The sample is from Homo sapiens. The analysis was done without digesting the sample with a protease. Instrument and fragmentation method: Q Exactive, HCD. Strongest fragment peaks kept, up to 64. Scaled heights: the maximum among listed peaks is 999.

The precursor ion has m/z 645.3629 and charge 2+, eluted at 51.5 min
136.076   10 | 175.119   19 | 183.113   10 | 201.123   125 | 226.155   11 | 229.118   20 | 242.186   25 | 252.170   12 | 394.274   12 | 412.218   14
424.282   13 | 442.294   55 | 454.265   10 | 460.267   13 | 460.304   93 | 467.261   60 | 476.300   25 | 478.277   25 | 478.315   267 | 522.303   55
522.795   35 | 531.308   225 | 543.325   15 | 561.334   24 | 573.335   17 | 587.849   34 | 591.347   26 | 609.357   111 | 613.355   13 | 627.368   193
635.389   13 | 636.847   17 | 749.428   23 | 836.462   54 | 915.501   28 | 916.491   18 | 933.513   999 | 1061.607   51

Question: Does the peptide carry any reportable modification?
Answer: No reportable modification.

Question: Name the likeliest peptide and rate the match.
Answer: DIKPSNIFISR - 0.99

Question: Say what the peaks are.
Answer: y1 at 175.119, a2 at 201.123, internal KP at 226.155, b2 at 229.118, internal IK at 242.186, internal PSNI at 412.218, b4 at 454.265, y8^2 at 467.261, y4 at 522.303, y9-NH3^2 at 522.795, y9^2 at 531.308, y10^2 at 587.849, y5 at 635.389, p-NH3^2 at 636.847, y6 at 749.428, y7 at 836.462, y8-NH3 at 916.491, y8 at 933.513, y9 at 1061.607

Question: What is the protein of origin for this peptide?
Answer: Wee1-like protein kinase (WEE1, P30291), residues 426 to 436.

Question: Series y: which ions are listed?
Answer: y1, y4, y5, y6, y7, y8, y9 and y10.

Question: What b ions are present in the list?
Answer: b2 and b4.